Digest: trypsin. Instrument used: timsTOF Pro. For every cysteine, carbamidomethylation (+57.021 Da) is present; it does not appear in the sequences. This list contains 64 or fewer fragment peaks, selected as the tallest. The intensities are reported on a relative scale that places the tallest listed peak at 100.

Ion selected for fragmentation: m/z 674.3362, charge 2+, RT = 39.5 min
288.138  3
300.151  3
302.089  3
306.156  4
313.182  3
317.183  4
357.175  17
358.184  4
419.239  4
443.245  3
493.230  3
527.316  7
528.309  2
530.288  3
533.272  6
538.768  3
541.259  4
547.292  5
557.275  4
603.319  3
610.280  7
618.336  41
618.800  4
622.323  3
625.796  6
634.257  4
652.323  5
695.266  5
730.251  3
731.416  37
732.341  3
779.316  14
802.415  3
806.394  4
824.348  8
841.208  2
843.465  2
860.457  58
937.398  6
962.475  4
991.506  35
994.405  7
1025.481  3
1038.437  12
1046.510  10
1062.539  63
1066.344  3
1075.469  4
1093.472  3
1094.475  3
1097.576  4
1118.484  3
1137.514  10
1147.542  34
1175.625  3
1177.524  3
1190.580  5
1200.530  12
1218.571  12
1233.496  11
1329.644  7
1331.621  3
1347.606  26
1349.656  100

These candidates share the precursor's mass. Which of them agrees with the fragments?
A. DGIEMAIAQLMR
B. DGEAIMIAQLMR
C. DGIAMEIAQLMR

It is C, DGIAMEIAQLMR. The counts of b and y ions that match are 7 for A, 6 for B and 10 for C.

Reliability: confident, 99%
Matched peaks: y2 306.16 | y3 419.24 | y4 547.29 | y5 618.34 | y6 731.42 | y7 860.46 | y8 991.51 | y9 1062.54 | y10 1175.63 | b4 357.18 | b10-NH3 1025.48 | int. IAQ 313.18